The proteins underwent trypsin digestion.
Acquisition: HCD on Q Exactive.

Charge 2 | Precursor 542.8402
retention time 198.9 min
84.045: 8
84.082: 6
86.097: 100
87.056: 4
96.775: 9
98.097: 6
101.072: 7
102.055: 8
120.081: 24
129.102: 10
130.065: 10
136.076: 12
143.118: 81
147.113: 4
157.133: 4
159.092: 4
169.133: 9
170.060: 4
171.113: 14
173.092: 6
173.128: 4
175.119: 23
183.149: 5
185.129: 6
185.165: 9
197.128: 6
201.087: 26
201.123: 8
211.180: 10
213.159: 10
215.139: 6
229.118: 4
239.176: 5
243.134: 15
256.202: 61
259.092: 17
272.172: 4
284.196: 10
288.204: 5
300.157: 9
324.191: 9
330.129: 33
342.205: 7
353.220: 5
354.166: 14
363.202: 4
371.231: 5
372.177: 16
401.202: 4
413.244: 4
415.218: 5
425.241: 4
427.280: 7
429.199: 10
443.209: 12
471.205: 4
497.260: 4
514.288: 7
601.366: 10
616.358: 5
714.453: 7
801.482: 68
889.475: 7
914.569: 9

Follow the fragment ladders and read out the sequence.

The precursor appears at m/z 542.8402 with charge 2+; its neutral mass is 1083.666 Da.

y series read C-terminus first; origin at water plus a proton (19.018):
y1 175.119: +156.101 = R
y2 288.204: +113.085 = L/I
y ion 601.366: +313.162 = unidentified residues
y ion 714.453: +113.087 = L/I
y ion 801.482: +87.029 = S
y ion 914.569: +113.087 = L/I
Delta (MH+ - last y): 170.10 = L/I with the terminal +57.02

We read the b series from the N-terminus, starting from a proton (1.007):
b1 171.113: +170.106 = L/I with the terminal +57.02
b2 284.196: +113.083 = L/I
b3 371.231: +87.035 = S

Putting the steps together: [+57.0215]-LLSL<gap 313.162>LR. This is not a full sequence. L = Leu or Ile.

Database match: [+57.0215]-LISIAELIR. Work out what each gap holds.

AEL weighs 313.164, for the gap of 313.162.
The whole peptide comes to 1083.665 Da, against 1083.666 measured.

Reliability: good
Peak labels:
86.097 → Imm-L/I
143.118 → a1+
801.482 → y7+
256.202 → a2+
201.087 → int AE
175.119 → y1+
243.134 → int EL
171.113 → b1+
284.196 → b2+
601.366 → y5+
914.569 → y8+
84.045 → Imm-E-H2O
102.055 → Imm-E
201.123 → int IS
714.453 → y6+
173.092 → int AE-CO
215.139 → int EL-CO
185.129 → int IA
371.231 → b3+
353.220 → b3-H2O+
288.204 → y2+
173.128 → int IS-CO
157.133 → int IA-CO
401.202 → int SIAE